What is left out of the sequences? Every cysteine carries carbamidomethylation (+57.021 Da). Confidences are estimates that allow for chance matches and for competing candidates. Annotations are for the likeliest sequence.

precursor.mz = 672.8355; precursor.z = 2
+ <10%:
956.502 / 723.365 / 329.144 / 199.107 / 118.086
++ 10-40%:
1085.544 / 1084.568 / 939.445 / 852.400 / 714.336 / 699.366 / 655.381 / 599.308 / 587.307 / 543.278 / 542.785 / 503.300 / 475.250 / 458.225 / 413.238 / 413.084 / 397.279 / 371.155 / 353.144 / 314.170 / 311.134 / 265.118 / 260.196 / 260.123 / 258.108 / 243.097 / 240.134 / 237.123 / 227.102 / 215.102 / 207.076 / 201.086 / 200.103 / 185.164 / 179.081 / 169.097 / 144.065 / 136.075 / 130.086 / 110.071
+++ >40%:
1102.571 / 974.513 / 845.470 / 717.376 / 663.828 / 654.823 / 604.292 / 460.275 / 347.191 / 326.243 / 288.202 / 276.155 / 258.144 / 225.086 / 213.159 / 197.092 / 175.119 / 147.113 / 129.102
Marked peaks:
y1 +K 147.113
y2 +E 276.155
y3 +A 347.191
y4 +Q 475.250
y5 +E 604.292
y6 +L 717.376
y7 +K 845.470
y8 +E 974.513
y9 +Q 1102.571
y10^2 +A 587.307
b2 +[Acetyl]-EA 243.097
b3 +Q 371.155
y1-18 129.102
y1-17 130.086
y2-18 258.144
y4-17 458.225
y6-18 699.366
y8-18 956.502
y9-18 1084.568
y9-17 1085.544
y9-18^2 542.785
y9-17^2 543.278
b2-18 225.086
b3-18 353.144
b6-18 723.365
b7-18 852.400
a1 144.065
a2 215.102
p-18^2 663.828
int(AQ) 200.103
int(AE) 201.086
int(QE) 258.108
int(AQE-18) 311.134
int(AQE) 329.144
First choice: [Acetyl]-EAQEKLEQAEK
Confidence in the match: 99%
Elemental formula: C56H93N15O23; Calculated mass: 1343.6569 Da; Precursor mass error: -0.3 ppm; Share of listed intensity explained: 57%; Source protein: Tropomyosin beta chain (TPM2, P07951); Residues: 66-76; Measured neutral mass: 1343.656 Da

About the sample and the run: The biological material was derived from Homo sapiens. Conditions of this sample: clinical group: histologically normal; time: adult; material: testis; extract: SDS-PAGE gel protein fractionation; method: gel fractionation, LTQ Orbitrap Elite; fraction: 16. Proteolysis was carried out with trypsin. Fragmentation method: HCD.